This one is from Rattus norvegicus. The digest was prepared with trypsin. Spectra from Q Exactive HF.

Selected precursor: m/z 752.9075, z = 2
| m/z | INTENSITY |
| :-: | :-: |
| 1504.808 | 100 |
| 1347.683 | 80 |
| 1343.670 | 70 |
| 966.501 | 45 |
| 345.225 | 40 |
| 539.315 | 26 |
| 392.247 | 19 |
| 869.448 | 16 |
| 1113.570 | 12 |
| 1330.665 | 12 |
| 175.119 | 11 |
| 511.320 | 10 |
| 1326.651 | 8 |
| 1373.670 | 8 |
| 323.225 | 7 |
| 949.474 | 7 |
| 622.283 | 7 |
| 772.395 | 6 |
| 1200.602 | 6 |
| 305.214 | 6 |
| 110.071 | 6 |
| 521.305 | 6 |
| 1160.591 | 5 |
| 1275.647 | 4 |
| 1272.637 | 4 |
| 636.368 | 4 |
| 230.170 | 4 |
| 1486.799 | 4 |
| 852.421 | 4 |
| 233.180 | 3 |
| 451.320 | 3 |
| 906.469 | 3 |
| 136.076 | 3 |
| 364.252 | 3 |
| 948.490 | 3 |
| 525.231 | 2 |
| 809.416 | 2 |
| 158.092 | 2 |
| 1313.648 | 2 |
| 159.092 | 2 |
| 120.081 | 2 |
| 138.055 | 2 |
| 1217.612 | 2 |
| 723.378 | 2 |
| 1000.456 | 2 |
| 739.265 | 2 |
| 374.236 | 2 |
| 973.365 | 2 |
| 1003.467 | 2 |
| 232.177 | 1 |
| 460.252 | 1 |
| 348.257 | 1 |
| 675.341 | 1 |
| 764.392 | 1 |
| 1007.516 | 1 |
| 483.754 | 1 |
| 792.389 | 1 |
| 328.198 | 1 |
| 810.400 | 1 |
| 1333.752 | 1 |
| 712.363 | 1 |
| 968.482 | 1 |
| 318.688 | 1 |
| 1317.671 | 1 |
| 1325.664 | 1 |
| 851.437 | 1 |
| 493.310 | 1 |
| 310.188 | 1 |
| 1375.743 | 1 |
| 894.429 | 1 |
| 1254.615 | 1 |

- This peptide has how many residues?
  Its length is 12 residues.

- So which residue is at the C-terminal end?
  Arginine, R.

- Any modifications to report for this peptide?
  Yes. Present: a TMTpro tag on the N-terminus.

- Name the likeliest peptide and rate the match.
  [+304.2071]-SFPPPGSADGLR
P(correct): 0.99
Lower-ranked matches: none

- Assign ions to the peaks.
  175.12 -> y1 | 345.23 -> y3 | 460.25 -> y4 | 675.34 -> y7 | 772.40 -> y8 | 869.45 -> y9 | 966.50 -> y10 | 483.75 -> y10^2+ | 1113.57 -> y11 | 392.25 -> b1 | 539.32 -> b2 | 636.37 -> b3 | 1160.59 -> b9 | 1217.61 -> b10 | 158.09 -> y1-NH3 | 328.20 -> y3-NH3 | 851.44 -> y9-H2O | 852.42 -> y9-NH3 | 948.49 -> y10-H2O | 949.47 -> y10-NH3 | 521.31 -> b2-H2O | 364.25 -> a1 | 511.32 -> a2 | 1504.81 -> p | 525.23 -> int. PPGSAD | 120.08 -> immonium F | 305.21 -> tag ion

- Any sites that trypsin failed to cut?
  None were missed.